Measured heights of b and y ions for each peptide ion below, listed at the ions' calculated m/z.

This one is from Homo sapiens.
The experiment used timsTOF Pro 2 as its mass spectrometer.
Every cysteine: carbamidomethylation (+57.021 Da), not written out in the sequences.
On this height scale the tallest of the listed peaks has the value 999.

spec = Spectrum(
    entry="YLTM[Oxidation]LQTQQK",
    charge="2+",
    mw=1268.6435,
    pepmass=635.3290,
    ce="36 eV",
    m_z=[275.1714, 504.2776, 632.3362, 745.4203, 766.3804, 867.4280, 892.4557, 993.5034, 1106.5874, 1123.5452],
    int=[999, 400, 538, 953, 768, 776, 753, 92, 438, 246],
    assignment=["y2+", "y4+", "y5+", "y6+", "b6+", "b7+", "y7+", "y8+", "y9+", "b9+"]
)

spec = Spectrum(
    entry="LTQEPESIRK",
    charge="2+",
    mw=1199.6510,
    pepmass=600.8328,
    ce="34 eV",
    m_z=[215.1390, 303.2139, 343.1976, 472.2402, 503.3300, 632.3726, 729.4254, 785.3676, 858.4680, 986.5266, 1054.5527, 1087.5742],
    int=[132, 222, 112, 84, 144, 161, 999, 90, 130, 182, 120, 14],
    assignment=["b2+", "y2+", "b3+", "b4+", "y4+", "y5+", "y6+", "b7+", "y7+", "y8+", "b9+", "y9+"]
)

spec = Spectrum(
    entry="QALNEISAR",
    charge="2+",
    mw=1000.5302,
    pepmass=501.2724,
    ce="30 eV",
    m_z=[246.1561, 333.1881, 446.2722, 575.3148, 689.3577, 802.4418, 873.4789],
    int=[251, 614, 242, 281, 999, 549, 679],
    assignment=["y2+", "y3+", "y4+", "y5+", "y6+", "y7+", "y8+"]
)

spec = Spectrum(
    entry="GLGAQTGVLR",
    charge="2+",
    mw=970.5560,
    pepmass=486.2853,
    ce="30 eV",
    m_z=[444.2929, 545.3406, 673.3992, 744.4363, 801.4577],
    int=[490, 424, 381, 630, 999],
    assignment=["y4+", "y5+", "y6+", "y7+", "y8+"]
)

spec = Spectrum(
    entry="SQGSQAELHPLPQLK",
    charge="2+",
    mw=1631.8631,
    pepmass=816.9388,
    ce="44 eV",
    m_z=[260.1969, 273.1194, 485.3082, 488.2100, 559.2471, 688.2897, 695.4451, 801.3737, 832.5040, 938.4326, 945.5880, 1074.6306, 1145.6677, 1148.5695, 1360.7583, 1417.7798],
    int=[648, 435, 610, 389, 290, 450, 999, 374, 267, 412, 328, 549, 160, 290, 328, 84],
    assignment=["y2+", "b3+", "y4+", "b5+", "b6+", "b7+", "y6+", "b8+", "y7+", "b9+", "y8+", "y9+", "y10+", "b11+", "y12+", "y13+"]
)

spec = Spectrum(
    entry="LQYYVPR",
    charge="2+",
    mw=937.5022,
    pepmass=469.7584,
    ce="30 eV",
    m_z=[242.1499, 272.1717, 371.2401, 405.2133, 534.3035, 667.3450, 697.3668, 825.4254],
    int=[540, 303, 653, 331, 606, 246, 999, 331],
    assignment=["b2+", "y2+", "y3+", "b3+", "y4+", "b5+", "y5+", "y6+"]
)